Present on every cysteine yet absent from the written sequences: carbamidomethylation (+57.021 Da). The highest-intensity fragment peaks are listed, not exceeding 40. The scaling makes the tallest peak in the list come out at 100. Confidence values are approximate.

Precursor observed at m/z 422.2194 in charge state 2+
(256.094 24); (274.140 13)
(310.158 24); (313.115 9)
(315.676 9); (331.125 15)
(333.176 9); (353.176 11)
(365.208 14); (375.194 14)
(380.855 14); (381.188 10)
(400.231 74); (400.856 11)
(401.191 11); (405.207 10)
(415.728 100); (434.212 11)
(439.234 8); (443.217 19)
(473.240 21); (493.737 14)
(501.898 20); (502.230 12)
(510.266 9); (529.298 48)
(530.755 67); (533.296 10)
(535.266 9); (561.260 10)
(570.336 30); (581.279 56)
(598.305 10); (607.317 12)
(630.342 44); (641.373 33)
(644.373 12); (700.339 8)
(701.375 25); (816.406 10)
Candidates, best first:
  SDAGIPQR, 0.99
Formula: C34H58N12O13 | Calculated mass: 842.4246 Da | Cleavages seen: 4 of 7 | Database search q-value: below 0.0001
Peak annotations: y3 400.23 | y6 641.37 | y5 570.34 | b3-H2O 256.09 | b4 331.13 | b4-H2O 313.12

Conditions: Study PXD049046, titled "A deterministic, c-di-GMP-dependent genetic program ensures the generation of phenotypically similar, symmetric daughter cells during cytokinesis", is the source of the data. Material from Myxococcus xanthus was analysed. Experimental condition: material: cells; treatment: biotin 100 µM and cephalexin 35 µg/ml; time: 4 h; medium: 1% CTT liquid medium; extract: streptavidin enrichment of biotinylated proteins, on-bead tryptic digest. Proteolysis: trypsin. Fragment spectra were generated by HCD and measured on Orbitrap Exploris 480.